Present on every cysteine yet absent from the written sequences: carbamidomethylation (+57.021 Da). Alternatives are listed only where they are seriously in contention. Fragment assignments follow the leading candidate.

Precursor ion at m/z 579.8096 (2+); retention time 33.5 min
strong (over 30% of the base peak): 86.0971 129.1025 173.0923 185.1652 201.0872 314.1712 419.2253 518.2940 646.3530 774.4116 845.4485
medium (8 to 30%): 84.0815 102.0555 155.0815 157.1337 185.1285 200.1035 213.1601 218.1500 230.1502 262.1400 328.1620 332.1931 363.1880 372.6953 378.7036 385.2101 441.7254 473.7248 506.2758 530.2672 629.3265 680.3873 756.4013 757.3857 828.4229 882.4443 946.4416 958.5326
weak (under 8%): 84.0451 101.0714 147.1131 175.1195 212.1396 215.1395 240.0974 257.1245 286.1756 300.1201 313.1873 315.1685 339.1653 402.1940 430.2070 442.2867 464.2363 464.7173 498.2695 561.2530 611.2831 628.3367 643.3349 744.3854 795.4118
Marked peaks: 147.1131 y1; 218.1500 y2; 332.1931 y3; 419.2253 y4; 518.2940 y5; 646.3530 y6; 774.4116 y7; 845.4485 y8; 958.5326 y9; 201.0872 b2; 314.1712 b3; 385.2101 b4; 129.1025 y1-H2O; 315.1685 y3-NH3; 628.3367 y6-H2O; 629.3265 y6-NH3; 756.4013 y7-H2O; 757.3857 y7-NH3; 378.7036 y7-H2O^2; 828.4229 y8-NH3; 173.0923 a2; 286.1756 a3; 157.1337 int IA-CO; 185.1285 int IA; 200.1035 int AQ; 257.1245 int QQ; 313.1873 int IAQ; 328.1620 int AQQ; 84.0451 imm. E-H2O; 84.0815 imm. K-NH3; 86.0971 imm. L/I; 101.0714 imm. Q; 102.0555 imm. E
Interpretation: AEIAQQVSNAK
P(correct): 0.99
Calculated mass: 1157.6041 Da; Intensity explained: 71%; Backbone bonds with an ion: 9 of 10; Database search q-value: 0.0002; Species: Segatella baroniae; Precursor neutral mass: 1157.605 Da
Looks chimeric with: VLSDTHAM[+15.9949]LR (2+, m/z 579.80): 175.1195 y1; 213.1601 b2; 506.2758 y4; 643.3349 y5; 744.3854 y6; 946.4416 y8

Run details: The specimen is from Segatella baroniae B14. Sample conditions: strain: B14; material: cells; medium: M2-B. Protease: trypsin. Data were collected with HCD fragmentation on Q Exactive HF.